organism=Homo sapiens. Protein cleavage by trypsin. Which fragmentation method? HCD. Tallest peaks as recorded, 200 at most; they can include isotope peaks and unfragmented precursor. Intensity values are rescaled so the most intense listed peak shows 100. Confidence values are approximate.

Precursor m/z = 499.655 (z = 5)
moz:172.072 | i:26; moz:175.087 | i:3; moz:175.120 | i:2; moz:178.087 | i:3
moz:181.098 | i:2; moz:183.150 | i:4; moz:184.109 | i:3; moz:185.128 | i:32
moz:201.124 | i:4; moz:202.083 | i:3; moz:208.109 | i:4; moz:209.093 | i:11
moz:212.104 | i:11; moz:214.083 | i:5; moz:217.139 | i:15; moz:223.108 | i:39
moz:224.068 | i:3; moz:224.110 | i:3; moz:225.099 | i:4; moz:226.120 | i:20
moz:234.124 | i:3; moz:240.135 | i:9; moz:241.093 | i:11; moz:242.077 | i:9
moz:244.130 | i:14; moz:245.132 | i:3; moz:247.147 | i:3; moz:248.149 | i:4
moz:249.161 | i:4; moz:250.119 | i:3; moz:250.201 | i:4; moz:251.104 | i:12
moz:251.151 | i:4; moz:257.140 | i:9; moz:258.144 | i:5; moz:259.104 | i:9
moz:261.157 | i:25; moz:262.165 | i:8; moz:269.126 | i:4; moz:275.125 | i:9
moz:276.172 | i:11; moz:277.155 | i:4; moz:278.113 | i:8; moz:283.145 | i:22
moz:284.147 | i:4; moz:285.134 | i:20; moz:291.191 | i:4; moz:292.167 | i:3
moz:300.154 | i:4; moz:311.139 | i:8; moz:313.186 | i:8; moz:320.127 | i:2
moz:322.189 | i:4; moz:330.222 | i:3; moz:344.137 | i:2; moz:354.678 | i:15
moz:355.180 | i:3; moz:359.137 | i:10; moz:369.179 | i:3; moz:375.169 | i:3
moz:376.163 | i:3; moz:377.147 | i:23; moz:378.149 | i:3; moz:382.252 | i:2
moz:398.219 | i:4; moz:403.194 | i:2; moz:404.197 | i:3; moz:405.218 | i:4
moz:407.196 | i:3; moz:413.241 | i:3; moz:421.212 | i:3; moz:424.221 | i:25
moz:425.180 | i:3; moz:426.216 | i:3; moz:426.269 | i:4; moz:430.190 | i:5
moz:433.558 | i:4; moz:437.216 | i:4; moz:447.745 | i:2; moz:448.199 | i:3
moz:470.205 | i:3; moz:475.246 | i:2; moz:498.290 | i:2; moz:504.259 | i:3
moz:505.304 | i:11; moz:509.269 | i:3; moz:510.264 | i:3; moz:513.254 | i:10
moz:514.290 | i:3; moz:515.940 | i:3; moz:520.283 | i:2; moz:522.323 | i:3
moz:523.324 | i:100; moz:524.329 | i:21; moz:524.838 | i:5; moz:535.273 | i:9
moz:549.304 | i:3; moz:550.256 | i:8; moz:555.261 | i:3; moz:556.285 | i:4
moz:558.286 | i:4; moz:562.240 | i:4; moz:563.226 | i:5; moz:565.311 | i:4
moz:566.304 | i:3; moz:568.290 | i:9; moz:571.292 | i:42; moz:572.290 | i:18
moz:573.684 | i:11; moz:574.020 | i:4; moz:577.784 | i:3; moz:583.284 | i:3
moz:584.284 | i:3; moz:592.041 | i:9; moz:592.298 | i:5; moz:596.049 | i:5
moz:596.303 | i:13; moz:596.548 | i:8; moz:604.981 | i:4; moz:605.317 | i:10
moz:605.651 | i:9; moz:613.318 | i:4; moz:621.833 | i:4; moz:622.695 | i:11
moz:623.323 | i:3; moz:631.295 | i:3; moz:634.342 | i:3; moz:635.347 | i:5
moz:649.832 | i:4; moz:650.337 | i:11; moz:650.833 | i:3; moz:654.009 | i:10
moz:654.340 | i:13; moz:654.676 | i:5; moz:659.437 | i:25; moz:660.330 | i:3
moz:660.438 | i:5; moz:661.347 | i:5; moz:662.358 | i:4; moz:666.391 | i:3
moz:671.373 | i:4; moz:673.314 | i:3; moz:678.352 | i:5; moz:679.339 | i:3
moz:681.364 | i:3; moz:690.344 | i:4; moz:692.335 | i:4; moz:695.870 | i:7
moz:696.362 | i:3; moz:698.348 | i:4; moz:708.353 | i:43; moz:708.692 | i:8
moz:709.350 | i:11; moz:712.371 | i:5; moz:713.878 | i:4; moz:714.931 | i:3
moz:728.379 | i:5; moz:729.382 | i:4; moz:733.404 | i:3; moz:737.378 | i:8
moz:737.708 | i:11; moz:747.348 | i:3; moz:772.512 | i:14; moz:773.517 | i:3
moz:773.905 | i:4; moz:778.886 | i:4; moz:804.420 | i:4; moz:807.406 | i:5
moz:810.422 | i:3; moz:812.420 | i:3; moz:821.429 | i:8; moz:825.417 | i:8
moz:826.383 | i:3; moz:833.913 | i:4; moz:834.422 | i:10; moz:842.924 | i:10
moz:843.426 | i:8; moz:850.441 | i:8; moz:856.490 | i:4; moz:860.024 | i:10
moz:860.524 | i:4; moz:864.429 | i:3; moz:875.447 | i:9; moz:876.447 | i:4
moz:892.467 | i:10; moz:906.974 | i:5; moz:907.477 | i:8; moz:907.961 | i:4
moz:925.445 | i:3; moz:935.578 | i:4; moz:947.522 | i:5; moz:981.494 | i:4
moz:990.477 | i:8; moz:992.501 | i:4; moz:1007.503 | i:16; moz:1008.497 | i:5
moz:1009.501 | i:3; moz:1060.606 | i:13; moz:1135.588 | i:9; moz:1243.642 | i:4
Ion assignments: 261.157 (y2), 424.221 (y3), 571.292 (y4), 708.353 (y5), 354.678 (y5++), 821.429 (y6), 892.467 (y7), 1007.503 (y8), 504.259 (y8++), 1135.588 (y9), 568.290 (y9++), 649.832 (y10++), 433.558 (y10+++), 713.878 (y11++), 842.924 (y13++), 906.974 (y14++), 604.981 (y14+++), 654.009 (y15+++), 737.378 (y17+++), 810.422 (b7), 596.303 (b15+++), 244.130 (y2-NH3), 407.196 (y3-NH3), 804.420 (y6-NH3), 875.447 (y7-NH3), 990.477 (y8-NH3), 833.913 (y13-H2O++), 834.422 (y13-NH3++), 241.093 (int GNS-H2O), 259.104 (int GNS), 300.154 (int DAI), 322.189 (int AIH), 398.219 (int IHF), 405.218 (int FKE), 421.212 (int EKY), 437.216 (int DAIH), 448.199 (int HFY), 549.304 (int EKYK), 550.256 (int EEKY), 562.240 (int HFYN), 245.132 (y2-NH3 isotope), 355.180 (y5++ isotope), 654.340 (y15+++ isotope), 654.676 (y15+++ 2nd isotope), 737.708 (y17+++ isotope), 843.426 (y13++ isotope), 876.447 (y7-NH3 isotope), 907.477 (y14++ isotope), 1008.497 (y8 isotope), 1009.501 (y8 2nd isotope)
Call: IGNSYFKEEKYKDAIHFYNK
Chance of being right: 99%
Elemental formula: C117H168N28O33
Calculated monoisotopic mass: 2493.2329 Da
From protein: Stress-induced-phosphoprotein 1 (STIP1, P31948)
Position in protein: 306-325
Protein's organism: Homo sapiens
Precursor neutral mass: 2493.239 Da